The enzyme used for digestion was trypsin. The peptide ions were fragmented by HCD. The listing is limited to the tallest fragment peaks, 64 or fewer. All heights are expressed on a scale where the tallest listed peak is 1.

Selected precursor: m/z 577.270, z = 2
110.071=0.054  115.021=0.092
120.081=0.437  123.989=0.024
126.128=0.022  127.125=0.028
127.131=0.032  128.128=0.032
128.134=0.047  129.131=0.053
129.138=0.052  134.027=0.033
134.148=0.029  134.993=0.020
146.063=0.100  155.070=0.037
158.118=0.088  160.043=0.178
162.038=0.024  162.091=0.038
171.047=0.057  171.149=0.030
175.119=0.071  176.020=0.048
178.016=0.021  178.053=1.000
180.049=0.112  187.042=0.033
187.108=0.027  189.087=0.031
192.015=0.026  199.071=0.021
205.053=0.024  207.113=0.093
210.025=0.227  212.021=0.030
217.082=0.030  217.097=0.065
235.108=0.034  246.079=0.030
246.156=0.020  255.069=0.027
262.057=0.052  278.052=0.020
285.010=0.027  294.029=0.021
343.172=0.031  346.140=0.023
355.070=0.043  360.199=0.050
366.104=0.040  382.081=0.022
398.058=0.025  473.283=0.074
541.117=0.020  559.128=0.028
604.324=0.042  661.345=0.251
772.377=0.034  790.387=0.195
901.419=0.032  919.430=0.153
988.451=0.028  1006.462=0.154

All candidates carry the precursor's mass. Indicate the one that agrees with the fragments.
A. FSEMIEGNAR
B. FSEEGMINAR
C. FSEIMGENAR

Select B (FSEEGMINAR). The b and y ion matches total 7 for A, 10 for B and 7 for C.

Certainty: high, 99%
Labelled peaks: imm F = 120.081, y1+ = 175.119, a2+ = 207.113, b2-H2O+ = 217.097, b2+ = 235.108, y2+ = 246.156, y3-NH3+ = 343.172, b3-H2O+ = 346.140, y3+ = 360.199, y4+ = 473.283, y5+ = 604.324, y6+ = 661.345, y7-H2O+ = 772.377, y7+ = 790.387, y8-H2O+ = 901.419, y8+ = 919.430, y9-H2O+ = 988.451, y9+ = 1006.462